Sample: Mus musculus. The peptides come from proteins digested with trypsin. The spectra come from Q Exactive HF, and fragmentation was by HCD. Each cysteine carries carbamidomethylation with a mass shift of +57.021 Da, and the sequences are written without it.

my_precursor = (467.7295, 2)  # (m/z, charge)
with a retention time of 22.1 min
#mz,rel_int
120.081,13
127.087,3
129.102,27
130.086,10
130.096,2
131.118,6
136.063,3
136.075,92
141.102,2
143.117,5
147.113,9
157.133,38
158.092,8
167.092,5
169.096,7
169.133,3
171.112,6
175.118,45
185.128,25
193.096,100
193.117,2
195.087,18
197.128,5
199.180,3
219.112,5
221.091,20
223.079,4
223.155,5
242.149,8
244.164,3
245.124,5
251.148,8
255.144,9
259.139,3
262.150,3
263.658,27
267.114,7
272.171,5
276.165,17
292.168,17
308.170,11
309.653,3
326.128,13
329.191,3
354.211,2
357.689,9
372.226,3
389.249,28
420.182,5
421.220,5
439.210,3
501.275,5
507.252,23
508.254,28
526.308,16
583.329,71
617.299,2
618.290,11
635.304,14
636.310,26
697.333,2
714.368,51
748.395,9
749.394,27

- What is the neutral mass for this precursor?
  It comes to 933.444 Da, via (m/z − 1.00728) × 2.

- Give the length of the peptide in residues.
  Peptide length = 8 residues.

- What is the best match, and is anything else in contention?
  GYMGHLTR, firm

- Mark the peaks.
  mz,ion
175.118,y1
276.165,y2
389.249,y3
526.308,y4
263.658,y4++
583.329,y5
292.168,y5++
714.368,y6
357.689,y6++
221.091,b2
158.092,y1-NH3
259.139,y2-NH3
372.226,y3-NH3
255.144,y4-NH3++
193.096,a2
167.092,GH-CO internal
195.087,GH internal
223.155,HL-CO internal
251.148,HL internal
308.170,GHL internal
326.128,MGH internal
439.210,MGHL internal
136.075,Y immonium

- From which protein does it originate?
  Serine/threonine-protein phosphatase 6 regulatory subunit 1 (Ppp6r1, Q7TSI3), residues 462 to 469 (other genes whose proteins hold it: 1).

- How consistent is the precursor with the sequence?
  By calculation the m/z is 467.7318, which means an error of -4.9 ppm.

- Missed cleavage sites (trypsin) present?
  Zero.

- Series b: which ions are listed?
  b2.